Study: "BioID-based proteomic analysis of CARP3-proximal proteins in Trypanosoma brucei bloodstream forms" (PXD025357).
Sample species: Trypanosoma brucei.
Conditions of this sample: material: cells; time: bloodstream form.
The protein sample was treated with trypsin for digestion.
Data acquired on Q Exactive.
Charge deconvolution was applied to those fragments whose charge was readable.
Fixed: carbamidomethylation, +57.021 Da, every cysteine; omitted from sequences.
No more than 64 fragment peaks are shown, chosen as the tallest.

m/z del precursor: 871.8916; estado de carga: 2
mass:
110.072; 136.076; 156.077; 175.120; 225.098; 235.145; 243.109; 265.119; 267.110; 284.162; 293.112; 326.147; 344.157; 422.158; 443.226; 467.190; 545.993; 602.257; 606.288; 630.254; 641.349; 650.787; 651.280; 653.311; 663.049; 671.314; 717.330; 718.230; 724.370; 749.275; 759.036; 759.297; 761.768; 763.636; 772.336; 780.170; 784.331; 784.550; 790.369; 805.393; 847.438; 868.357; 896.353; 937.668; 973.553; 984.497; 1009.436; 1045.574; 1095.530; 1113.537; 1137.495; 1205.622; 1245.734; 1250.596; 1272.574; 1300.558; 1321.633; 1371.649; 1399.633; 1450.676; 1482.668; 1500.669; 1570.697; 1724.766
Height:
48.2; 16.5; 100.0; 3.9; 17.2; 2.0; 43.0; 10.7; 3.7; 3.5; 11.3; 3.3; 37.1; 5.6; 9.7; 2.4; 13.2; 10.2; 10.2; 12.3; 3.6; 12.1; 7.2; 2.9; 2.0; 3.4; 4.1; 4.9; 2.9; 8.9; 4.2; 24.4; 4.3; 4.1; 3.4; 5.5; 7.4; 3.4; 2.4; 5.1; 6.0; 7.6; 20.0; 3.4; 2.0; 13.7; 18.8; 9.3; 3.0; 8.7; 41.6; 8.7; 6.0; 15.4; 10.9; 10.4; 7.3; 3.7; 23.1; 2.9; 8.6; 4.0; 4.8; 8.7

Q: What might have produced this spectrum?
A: YEEAHEHLQYVTSH - 0.99

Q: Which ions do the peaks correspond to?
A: 156.077 (y1); 243.109 (y2); 344.157 (y3); 443.226 (y4); 606.288 (y5); 847.438 (y7); 984.497 (y8); 1113.537 (y9); 1250.596 (y10); 1321.633 (y11); 1450.676 (y12); 790.369 (y13 2+); 293.112 (b2); 422.158 (b3); 630.254 (b5); 759.297 (b6); 896.353 (b7); 1009.436 (b8); 1137.495 (b9); 1300.558 (b10); 650.787 (b10 2+); 1399.633 (b11); 1500.669 (b12); 225.098 (y2-H2O); 326.147 (y3-H2O); 717.330 (y6-NH3); 1095.530 (y9-H2O); 1482.668 (b12-H2O); 1570.697 (b13-NH3); 265.119 (a2); 602.257 (a5); 868.357 (a7); 1272.574 (a10); 267.110 (int(HE)); 467.190 (int(EEAH)); 110.072 (Imm-H); 136.076 (Imm-Y)

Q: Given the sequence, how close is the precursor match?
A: The calculated m/z comes out at 871.8921, for an error of -0.6 ppm.

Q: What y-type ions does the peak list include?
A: y1, y2, y3, y4, y5, y7, y8, y9, y10, y11, y12 and y13.

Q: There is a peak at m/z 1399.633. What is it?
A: For m/z 1399.633, the assignment is b11: the first 11 residues (YEEAHEHLQYV), charge 1+.

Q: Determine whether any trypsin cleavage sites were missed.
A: The peptide contains none.